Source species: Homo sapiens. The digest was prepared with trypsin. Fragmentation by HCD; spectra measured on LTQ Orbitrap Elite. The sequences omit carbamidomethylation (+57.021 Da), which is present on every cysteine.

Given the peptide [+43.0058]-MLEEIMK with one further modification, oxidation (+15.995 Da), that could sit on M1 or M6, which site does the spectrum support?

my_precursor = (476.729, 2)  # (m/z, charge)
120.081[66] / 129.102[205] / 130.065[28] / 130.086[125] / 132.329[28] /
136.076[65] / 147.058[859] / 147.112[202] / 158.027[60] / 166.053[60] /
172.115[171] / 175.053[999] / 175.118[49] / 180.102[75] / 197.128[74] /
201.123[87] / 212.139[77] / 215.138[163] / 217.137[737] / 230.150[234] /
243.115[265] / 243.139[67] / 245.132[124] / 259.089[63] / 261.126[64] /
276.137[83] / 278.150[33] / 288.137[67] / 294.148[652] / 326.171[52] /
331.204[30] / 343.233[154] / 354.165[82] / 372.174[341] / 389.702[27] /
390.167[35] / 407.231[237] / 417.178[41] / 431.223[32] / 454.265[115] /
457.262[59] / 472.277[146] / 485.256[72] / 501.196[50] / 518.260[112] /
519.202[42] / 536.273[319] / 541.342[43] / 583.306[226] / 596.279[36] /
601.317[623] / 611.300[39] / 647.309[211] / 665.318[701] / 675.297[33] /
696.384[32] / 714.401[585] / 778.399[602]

Localization to M6 is in line with b1 at 175.053, y2 at 294.148 and y5 at 665.318; localization to M1 is not. [+43.0058]-MLEEIM[+15.9949]K, modified at M6.

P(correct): 90%
Peak assignments:
- y1, 147.112
- y2, 294.148
- y3, 407.231
- y4, 536.273
- y5, 665.318
- y6, 778.399
- y6^2, 389.702
- b1, 175.053
- b2, 288.137
- b3, 417.178
- y1-H2O, 129.102
- y1-NH3, 130.086
- y2-CH4SO, 230.150
- y2-H2O, 276.137
- y3-CH4SO, 343.233
- y4-CH4SO, 472.277
- y4-H2O, 518.260
- y5-CH4SO, 601.317
- y5-H2O, 647.309
- y6-CH4SO, 714.401
- a1, 147.058
- internal-IM[+15.9949], 261.126
- internal-LEE-H2O, 354.165
- internal-LEE, 372.174
- internal-EIM[+15.9949], 390.167
- internal-LEEI, 485.256